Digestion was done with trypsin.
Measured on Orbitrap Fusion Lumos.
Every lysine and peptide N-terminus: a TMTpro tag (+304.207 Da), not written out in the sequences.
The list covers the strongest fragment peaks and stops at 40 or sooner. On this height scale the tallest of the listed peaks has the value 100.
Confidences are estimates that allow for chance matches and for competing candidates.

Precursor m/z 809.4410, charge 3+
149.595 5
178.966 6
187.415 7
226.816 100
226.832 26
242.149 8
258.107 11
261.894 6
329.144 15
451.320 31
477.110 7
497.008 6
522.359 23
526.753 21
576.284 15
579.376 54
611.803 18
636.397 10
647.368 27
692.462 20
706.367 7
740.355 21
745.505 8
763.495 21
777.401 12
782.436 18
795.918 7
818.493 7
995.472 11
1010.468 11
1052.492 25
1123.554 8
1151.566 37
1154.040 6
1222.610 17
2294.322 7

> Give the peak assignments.
internal AIG at 242.149; internal QE at 258.107; internal AQE at 329.144; y1 at 451.320; y2 at 522.359; y3 at 579.376; y4 at 692.462; b4 at 706.367; y5 at 763.495; b5 at 777.401; b6 at 995.472; b7 at 1052.492; b8 at 1151.566; b9 at 1222.610

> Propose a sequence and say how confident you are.
NSEAAW[Dioxidation]GVAQEAIAIGAK, fairly high